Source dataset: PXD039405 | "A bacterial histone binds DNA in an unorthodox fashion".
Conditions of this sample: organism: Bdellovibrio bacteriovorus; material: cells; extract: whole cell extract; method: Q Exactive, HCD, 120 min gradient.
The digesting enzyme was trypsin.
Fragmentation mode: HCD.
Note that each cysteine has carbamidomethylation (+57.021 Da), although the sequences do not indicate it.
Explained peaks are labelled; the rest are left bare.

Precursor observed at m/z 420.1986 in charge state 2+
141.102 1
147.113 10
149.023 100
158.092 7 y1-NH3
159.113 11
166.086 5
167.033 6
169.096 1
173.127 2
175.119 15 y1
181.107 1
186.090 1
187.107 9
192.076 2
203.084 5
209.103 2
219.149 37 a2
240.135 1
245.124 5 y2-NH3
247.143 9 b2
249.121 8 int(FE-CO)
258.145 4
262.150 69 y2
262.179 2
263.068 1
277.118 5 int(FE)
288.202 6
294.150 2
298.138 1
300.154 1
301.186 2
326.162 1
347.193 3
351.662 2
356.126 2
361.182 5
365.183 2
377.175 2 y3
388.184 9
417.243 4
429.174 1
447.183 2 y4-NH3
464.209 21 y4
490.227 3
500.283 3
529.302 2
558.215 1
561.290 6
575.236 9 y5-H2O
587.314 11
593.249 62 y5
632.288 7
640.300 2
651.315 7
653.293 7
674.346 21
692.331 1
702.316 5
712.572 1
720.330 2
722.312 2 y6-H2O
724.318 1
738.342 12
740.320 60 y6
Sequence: VFESDSR, probability 99%
Modifications: none | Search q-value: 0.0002